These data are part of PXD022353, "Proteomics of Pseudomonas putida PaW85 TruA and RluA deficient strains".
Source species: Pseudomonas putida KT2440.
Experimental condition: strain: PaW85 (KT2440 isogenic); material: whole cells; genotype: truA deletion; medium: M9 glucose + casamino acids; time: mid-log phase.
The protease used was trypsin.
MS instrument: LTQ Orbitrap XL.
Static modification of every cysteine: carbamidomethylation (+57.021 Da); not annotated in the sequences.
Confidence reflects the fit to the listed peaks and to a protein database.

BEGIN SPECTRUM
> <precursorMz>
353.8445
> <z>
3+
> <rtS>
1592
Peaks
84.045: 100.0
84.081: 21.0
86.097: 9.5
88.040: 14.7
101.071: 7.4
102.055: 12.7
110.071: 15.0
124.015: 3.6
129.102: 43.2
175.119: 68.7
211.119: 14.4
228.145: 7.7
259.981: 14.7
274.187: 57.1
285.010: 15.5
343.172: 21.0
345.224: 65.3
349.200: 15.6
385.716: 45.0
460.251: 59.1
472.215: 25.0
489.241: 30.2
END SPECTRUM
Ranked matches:
1. ARDEQDAVR	99%
PTMs: none
Formula: C41H70N16O17
Precursor mass error: +1.1 ppm
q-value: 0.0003
Source protein: NAD+-dependent succinate semialdehyde dehydrogenase (sad-I, Q88K05)
Residues: 373-381
Measured neutral mass: 1058.512 Da
Residues the ladder does not order: A1-R2
Fragment ions: 84.05 imm(E-H2O); 88.04 imm(D); 101.07 imm(Q); 102.06 imm(E); 175.12 y1; 211.12 b2-NH3; 228.15 b2; 274.19 y2; 343.17 b3; 345.22 y3; 460.25 y4; 472.22 b4